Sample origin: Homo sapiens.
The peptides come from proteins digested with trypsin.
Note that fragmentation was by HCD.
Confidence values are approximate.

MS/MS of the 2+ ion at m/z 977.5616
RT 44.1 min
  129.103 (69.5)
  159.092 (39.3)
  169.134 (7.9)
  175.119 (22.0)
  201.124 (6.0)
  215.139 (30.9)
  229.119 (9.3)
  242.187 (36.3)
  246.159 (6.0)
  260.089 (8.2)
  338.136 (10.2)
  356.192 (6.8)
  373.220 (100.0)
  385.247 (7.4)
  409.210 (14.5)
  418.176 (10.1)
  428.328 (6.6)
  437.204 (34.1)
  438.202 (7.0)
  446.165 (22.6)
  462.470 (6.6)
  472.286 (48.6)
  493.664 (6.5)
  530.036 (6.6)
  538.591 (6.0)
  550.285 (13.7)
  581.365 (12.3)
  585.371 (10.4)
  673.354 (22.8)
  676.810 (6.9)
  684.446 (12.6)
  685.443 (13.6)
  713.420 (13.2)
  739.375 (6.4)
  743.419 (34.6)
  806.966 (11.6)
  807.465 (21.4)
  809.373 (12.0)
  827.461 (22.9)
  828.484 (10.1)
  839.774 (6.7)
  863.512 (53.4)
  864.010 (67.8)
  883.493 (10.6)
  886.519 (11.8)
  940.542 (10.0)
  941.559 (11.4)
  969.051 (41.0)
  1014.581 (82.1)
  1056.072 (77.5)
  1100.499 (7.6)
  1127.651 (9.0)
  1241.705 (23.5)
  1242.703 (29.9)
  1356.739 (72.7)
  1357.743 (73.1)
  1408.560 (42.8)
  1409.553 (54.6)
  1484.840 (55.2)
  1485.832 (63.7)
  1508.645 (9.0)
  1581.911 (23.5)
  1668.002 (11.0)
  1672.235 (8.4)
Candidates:
1. LDLKKDNIQAMVIVPTR, probability 99%
Formula: C86H152N24O25S; Calculated mass: 1953.1081 Da; Precursor mass error: +0.3 ppm; Matched intensity: 59%; Backbone bonds with an ion: 13 of 16; Protein match: Probable ATP-dependent RNA helicase DDX6 (DDX6, P26196); Taxon: Homo sapiens; Measured neutral mass: 1953.109 Da; Order taken from the database: L1-D2, A10-M11, P15-T16
Peak labels:
  129.103 (69.5) "?"
  159.092 (39.3) "?"
  169.134 (7.9) "?"
  175.119 (22.0) "y1"
  201.124 (6.0) "a2"
  215.139 (30.9) "?"
  229.119 (9.3) "b2"
  242.187 (36.3) "internal-LK"
  246.159 (6.0) "?"
  260.089 (8.2) "?"
  338.136 (10.2) "?"
  356.192 (6.8) "y3-17"
  373.220 (100.0) "y3"
  385.247 (7.4) "?"
  409.210 (14.5) "?"
  418.176 (10.1) "?"
  428.328 (6.6) "?"
  437.204 (34.1) "?"
  438.202 (7.0) "?"
  446.165 (22.6) "?"
  462.470 (6.6) "?"
  472.286 (48.6) "y4"
  493.664 (6.5) "?"
  530.036 (6.6) "?"
  538.591 (6.0) "?"
  550.285 (13.7) "?"
  581.365 (12.3) "b5-17"
  585.371 (10.4) "y5"
  673.354 (22.8) "?"
  676.810 (6.9) "?"
  684.446 (12.6) "y6"
  685.443 (13.6) "?"
  713.420 (13.2) "b6"
  739.375 (6.4) "?"
  743.419 (34.6) "?"
  806.966 (11.6) "y14^2+"
  807.465 (21.4) "y14^2+ 13C"
  809.373 (12.0) "?"
  827.461 (22.9) "b7"
  828.484 (10.1) "?"
  839.774 (6.7) "?"
  863.512 (53.4) "y15^2+"
  864.010 (67.8) "y15^2+ 13C"
  883.493 (10.6) "?"
  886.519 (11.8) "y8"
  940.542 (10.0) "b8"
  941.559 (11.4) "?"
  969.051 (41.0) "precursor-17^2+"
  1014.581 (82.1) "y9"
  1056.072 (77.5) "?"
  1100.499 (7.6) "?"
  1127.651 (9.0) "y10"
  1241.705 (23.5) "y11"
  1242.703 (29.9) "y11 13C"
  1356.739 (72.7) "y12"
  1357.743 (73.1) "y12 13C"
  1408.560 (42.8) "?"
  1409.553 (54.6) "?"
  1484.840 (55.2) "y13"
  1485.832 (63.7) "y13 13C"
  1508.645 (9.0) "?"
  1581.911 (23.5) "b14"
  1668.002 (11.0) "?"
  1672.235 (8.4) "?"